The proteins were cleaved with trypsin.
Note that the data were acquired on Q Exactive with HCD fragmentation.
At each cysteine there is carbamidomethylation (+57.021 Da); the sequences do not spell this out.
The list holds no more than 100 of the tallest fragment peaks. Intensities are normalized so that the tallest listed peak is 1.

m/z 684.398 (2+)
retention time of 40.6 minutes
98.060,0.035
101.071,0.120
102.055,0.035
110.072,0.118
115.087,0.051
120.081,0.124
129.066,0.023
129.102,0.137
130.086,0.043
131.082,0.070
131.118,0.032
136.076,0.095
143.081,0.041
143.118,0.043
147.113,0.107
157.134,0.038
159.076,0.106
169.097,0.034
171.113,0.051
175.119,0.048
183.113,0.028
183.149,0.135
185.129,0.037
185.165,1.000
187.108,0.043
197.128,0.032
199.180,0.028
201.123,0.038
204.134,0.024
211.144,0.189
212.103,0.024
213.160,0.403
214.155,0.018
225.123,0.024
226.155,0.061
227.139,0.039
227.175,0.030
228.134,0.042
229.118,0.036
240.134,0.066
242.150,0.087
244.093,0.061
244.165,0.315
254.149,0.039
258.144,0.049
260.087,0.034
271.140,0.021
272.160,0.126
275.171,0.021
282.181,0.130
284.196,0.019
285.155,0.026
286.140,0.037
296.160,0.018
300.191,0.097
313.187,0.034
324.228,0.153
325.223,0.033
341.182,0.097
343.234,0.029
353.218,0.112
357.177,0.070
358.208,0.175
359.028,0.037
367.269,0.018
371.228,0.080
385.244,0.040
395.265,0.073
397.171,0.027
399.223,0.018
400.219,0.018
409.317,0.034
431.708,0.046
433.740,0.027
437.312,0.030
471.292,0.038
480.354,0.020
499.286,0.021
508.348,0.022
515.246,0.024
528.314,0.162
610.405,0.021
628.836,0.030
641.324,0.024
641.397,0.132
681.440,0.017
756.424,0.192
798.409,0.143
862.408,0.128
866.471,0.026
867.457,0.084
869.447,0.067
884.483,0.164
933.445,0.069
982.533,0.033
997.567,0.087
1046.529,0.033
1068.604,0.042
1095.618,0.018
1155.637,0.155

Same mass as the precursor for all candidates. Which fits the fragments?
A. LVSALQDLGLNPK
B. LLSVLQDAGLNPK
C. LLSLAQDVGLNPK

A

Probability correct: 0.99
Peak labels: {"101.071": "immonium Q", "129.102": "y1-H2O", "130.086": "y1-NH3", "131.082": "int SA-CO", "143.118": "int LG-CO", "147.113": "y1", "157.134": "int AL-CO", "159.076": "int SA", "169.097": "int VS-H2O", "171.113": "int LG", "185.129": "int AL", "185.165": "a2", "187.108": "int VS", "201.123": "int DL-CO", "212.103": "int NP", "213.160": "b2", "214.155": "int LQ-CO", "226.155": "y2-H2O", "227.139": "y2-NH3", "228.134": "int LN", "229.118": "int DL", "240.134": "int VSA-H2O", "242.150": "int LQ", "244.093": "int QD", "244.165": "y2", "254.149": "int SAL-H2O", "258.144": "int VSA", "272.160": "int SAL", "282.181": "b3-H2O", "284.196": "int LGL", "285.155": "int GLN", "286.140": "int DLG", "300.191": "b3", "313.187": "int ALQ", "341.182": "y3-NH3", "343.234": "a4", "353.218": "b4-H2O", "357.177": "int LQD", "358.208": "y3", "371.228": "b4", "399.223": "int DLGL", "400.219": "int SALQ", "433.740": "y8-H2O++", "471.292": "y4", "499.286": "y9++", "528.314": "y5", "641.397": "y6", "756.424": "y7", "866.471": "y8-H2O", "867.457": "y8-NH3", "884.483": "y8", "997.567": "y9", "1068.604": "y10", "1155.637": "y11"}
Another precursor seems to contribute: LPLLAPM[+15.9949]SEVAGR, 2+, precursor 685.38. Ions: y1 175.119, b2 211.144, b3 324.228, b4 437.312, b5 508.348, y8 862.408, y9 933.445, y10 1046.529